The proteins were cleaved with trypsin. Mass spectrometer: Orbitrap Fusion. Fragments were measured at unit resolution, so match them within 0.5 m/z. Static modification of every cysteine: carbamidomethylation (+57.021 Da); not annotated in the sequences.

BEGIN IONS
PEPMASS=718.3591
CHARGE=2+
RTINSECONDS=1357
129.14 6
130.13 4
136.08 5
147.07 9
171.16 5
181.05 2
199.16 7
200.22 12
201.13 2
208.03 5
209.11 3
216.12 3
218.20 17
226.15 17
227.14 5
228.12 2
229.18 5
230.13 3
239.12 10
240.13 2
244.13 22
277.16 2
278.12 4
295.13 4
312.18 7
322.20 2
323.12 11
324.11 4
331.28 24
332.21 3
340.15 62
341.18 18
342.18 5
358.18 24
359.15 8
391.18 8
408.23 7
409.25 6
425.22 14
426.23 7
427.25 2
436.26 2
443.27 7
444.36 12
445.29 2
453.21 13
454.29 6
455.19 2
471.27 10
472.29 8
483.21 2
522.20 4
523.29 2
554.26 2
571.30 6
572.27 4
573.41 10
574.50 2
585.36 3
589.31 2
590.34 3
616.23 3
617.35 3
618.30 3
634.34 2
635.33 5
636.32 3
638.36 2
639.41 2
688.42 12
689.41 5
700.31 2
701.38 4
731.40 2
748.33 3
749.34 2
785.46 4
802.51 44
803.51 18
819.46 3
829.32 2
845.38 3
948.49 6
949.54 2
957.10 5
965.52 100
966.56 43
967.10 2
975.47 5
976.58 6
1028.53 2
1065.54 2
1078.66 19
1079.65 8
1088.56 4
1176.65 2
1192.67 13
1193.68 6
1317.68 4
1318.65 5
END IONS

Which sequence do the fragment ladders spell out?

Neutral precursor mass: 1434.704 Da, from m/z 718.3591 at charge 2+.

y-ion ladder, read starting at the C-terminus, from H2O plus a proton (19.018):
y1 147.07: +128.05 = K/Q
y2 218.20: +71.13 = A
y3 331.28: +113.08 = L/I
y4 444.36: +113.08 = L/I
y5 573.41: +129.05 = E
y6 688.42: +115.01 = D
y7 802.51: +114.09 = N
y8 965.52: +163.01 = Y
y9 1078.66: +113.14 = L/I
y10 1192.67: +114.01 = N
Whole peptide (MH+) minus the last y ion: 243.04 = a gap that fits D + K/Q, or E + N, or G + W, or R + S (order open)

b ions read from the N-terminal end; the starting point is a proton (1.007):
b2 244.13: +243.12 = a gap that fits D + K/Q, or E + N, or G + W, or R + S (order open)
b3 358.18: +114.05 = N
b4 471.27: +113.09 = L/I
b5 634.34: +163.07 = Y
b6 748.33: +113.99 = N

Reading, N- to C-terminus: <243.12>NLYNDELLA(K/Q) (unresolved stretches are given as masses). Any L could be I.

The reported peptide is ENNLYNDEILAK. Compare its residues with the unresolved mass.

243.12 Da is EN, whose residues add up to 243.086.
Peptide mass: 1434.699 Da (calculated).

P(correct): 0.99
Annotation: 129.14: y_1-18, 136.08: imm(Y), 147.07: y_1, 200.22: y_2-18, 216.12: a_2, 218.20: y_2, 226.15: b_2-18, 244.13: b_2, 331.28: y_3, 340.15: b_3-18, 358.18: b_3, 359.15: b_3 M+1, 443.27: a_4, 444.36: y_4, 445.29: y_4 M+1, 453.21: b_4-18, 471.27: b_4, 573.41: y_5, 574.50: y_5 M+1, 616.23: b_5-18, 634.34: b_5, 688.42: y_6, 689.41: y_6 M+1, 731.40: b_6-17, 748.33: b_6, 785.46: y_7-17, 802.51: y_7, 803.51: y_7 M+1, 845.38: b_7-18, 948.49: y_8-17, 949.54: y_8-17 M+1, 965.52: y_8, 966.56: y_8 M+1, 975.47: b_8-17, 1078.66: y_9, 1079.65: y_9 M+1, 1088.56: b_9-17, 1192.67: y_10, 1193.68: y_10 M+1